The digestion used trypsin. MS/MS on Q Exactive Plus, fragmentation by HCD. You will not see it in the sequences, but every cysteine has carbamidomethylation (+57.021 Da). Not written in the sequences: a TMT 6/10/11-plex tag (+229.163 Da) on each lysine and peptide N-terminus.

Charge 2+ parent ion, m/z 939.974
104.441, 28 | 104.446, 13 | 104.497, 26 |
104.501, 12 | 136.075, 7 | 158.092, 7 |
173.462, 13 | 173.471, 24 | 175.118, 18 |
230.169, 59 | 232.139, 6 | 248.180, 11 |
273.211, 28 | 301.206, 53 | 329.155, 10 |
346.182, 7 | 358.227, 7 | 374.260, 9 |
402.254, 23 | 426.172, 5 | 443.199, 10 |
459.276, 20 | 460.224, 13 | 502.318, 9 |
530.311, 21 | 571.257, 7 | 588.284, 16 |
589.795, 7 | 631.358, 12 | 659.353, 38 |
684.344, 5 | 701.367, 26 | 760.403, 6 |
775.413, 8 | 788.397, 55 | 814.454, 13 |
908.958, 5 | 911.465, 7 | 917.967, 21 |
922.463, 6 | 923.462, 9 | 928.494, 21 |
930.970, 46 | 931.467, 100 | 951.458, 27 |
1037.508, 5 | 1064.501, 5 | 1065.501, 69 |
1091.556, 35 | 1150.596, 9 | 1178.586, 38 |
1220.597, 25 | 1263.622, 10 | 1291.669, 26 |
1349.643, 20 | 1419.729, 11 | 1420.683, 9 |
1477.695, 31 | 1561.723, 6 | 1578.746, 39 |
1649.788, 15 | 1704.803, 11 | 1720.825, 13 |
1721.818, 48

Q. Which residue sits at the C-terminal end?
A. R, that is, arginine.

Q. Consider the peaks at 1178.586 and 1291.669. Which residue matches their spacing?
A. Measured gap 113.083 versus residue mass 113.084: a match to leucine or isoleucine (L/I).

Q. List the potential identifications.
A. ATGAEEYNILQNNGR [near certain, 99%]

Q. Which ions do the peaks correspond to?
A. y1 175.118, y2 232.139, y3 346.182, y4 460.224, y5 588.284, y6 701.367, y7 814.454, y8 928.494, y9 1091.556, y10 1220.597, y11 1349.643, y12 1420.683, y13 1477.695, y14 1578.746, b1 301.206, b2 402.254, b3 459.276, b4 530.311, b5 659.353, b6 788.397, b7 951.458, b8 1065.501, b9 1178.586, b10 1291.669, b11 1419.729, y1-NH3 158.092, y3-NH3 329.155, y4-NH3 443.199, y5-NH3 571.257, y6-NH3 684.344, y8-NH3 911.465, y14-NH3 1561.723, a1 273.211, a2 374.260, a4 502.318, a5 631.358, a6 760.403, a7 923.462, a8 1037.508, a9 1150.596, parent-H2O++ 930.970, parent-NH3++ 931.467, Imm-Y 136.075, tag ion 230.169

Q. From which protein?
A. Adenosine 5'-monophosphoramidase HNT1 (CTHT_0017560, G0S2K6, Chaetomium thermophilum), residues 74 to 88.